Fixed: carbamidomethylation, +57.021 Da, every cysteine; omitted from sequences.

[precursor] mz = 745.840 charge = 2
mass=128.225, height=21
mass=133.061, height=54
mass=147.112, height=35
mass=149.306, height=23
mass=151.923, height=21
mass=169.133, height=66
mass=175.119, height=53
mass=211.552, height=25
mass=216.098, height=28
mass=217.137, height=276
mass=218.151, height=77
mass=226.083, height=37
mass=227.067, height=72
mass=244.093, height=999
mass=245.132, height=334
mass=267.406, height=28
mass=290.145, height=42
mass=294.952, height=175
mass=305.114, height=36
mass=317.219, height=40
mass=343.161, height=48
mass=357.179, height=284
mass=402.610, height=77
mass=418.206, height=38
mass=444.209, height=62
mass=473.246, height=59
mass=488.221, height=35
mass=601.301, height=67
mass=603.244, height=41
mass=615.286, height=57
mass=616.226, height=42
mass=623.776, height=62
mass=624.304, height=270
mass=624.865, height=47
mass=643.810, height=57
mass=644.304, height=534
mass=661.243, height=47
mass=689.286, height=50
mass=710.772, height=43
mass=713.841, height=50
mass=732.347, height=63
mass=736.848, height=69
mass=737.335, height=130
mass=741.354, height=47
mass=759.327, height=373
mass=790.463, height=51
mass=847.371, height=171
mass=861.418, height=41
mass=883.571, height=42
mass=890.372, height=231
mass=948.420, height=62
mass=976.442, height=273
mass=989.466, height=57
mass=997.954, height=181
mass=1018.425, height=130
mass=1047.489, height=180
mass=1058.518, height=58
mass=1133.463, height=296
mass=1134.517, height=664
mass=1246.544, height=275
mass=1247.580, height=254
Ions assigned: y5 (644.304), y6 (759.327), b2 (245.132), y9 (1133.463), internal-LDQ (357.179), a2 (217.137), y10 (1246.544), y7 (890.372), b7 (847.371), p-NH3++ (737.335), y8 (1018.425), b5 (601.301), b6 (732.347), y10++ (623.776), b4 (473.246), y1 (175.119), y11++ (689.286), y2 (290.145), y3 (418.206), internal-MLDQ (488.221)
Ranked matches:
1) IMLDQMDPEQDR - 0.90
Molecular formula: C60H99N17O23S2 | Intensity explained: 43% | Backbone bonds with an ion: 10 of 11 | Protein: DNA replication licensing factor MCM3 (MCM3, P25205) | Protein's organism: Homo sapiens | Stretches of unproven order: P8-E9

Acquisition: The sample material stems from Homo sapiens. Fragmented using HCD.